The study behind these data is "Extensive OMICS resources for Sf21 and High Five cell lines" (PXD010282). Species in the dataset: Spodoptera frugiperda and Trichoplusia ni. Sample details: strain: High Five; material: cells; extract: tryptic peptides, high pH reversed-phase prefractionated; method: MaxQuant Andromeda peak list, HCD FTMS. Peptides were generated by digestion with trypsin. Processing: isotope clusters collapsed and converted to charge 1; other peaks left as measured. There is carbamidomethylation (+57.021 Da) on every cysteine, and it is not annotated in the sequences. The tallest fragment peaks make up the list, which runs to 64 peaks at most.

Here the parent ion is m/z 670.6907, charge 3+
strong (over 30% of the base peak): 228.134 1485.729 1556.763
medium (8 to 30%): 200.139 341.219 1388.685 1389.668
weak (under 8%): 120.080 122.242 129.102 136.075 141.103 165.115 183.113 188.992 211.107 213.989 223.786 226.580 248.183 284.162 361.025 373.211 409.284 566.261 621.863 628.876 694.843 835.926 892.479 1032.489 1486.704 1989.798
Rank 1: INLIAPPLYVMTTSTPEK with a sodium ion in place of a proton (+21.982 Da); the site is not settled (low, 40%) / other (low, 60%)
What each peak is: {"y13": 1485.729, "b2": 228.134, "y14": 1556.763, "b3": 341.219, "a2": 200.139, "y12": 1388.685, "y12 2+": 694.843, "b2-NH3": 211.107, "immonium Y": 136.075, "y1-H2O": 129.102}